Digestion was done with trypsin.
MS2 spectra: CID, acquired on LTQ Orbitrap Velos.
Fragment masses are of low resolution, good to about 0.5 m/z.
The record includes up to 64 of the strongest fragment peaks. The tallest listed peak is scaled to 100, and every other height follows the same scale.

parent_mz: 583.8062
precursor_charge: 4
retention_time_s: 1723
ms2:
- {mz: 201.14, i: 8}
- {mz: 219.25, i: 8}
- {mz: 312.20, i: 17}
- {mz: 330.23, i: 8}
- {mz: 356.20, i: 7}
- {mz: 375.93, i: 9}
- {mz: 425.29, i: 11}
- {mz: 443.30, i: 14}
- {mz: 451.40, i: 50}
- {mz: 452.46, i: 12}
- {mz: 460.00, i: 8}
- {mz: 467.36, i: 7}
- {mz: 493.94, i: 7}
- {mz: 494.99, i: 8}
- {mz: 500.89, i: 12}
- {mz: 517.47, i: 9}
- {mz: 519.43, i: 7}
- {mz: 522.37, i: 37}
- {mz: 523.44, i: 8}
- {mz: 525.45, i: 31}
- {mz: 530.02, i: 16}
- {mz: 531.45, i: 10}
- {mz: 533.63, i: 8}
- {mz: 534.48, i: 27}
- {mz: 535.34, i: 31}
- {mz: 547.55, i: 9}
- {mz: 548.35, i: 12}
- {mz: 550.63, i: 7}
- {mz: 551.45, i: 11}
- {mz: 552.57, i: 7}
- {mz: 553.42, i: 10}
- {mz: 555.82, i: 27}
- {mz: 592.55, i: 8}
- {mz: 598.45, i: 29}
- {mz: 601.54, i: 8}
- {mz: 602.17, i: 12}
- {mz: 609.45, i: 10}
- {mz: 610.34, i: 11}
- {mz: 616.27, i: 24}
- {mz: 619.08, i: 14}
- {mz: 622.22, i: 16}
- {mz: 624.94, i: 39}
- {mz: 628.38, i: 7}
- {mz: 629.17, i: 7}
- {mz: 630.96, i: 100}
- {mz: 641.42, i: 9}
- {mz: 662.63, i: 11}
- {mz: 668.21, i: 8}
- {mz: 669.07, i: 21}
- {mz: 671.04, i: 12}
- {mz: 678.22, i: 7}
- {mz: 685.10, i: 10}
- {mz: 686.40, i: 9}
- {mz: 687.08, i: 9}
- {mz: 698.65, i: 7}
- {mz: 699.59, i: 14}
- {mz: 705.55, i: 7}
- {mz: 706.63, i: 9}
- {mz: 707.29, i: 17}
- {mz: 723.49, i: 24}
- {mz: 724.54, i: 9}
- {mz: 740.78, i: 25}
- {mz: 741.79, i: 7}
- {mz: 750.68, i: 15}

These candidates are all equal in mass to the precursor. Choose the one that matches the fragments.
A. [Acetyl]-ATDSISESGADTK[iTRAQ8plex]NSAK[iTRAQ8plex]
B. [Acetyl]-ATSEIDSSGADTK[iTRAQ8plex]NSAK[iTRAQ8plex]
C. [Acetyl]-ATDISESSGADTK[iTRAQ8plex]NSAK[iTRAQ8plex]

Choice C ([Acetyl]-ATDISESSGADTK[iTRAQ8plex]NSAK[iTRAQ8plex]). Matches (b and y ions) = 14 for A, 11 for B and 16 for C.

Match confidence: 99%
Fragment matches:
312.20: b3-H2O
330.23: b3
425.29: b4-H2O
443.30: b4
451.40: y1
452.46: y1 isotope
522.37: y2
523.44: y2 isotope
530.02: b11-H2O^2 or y10^3
609.45: y3
630.96: y13^3
705.55: y4-H2O
723.49: y4
724.54: y4 isotope
750.68: y9^2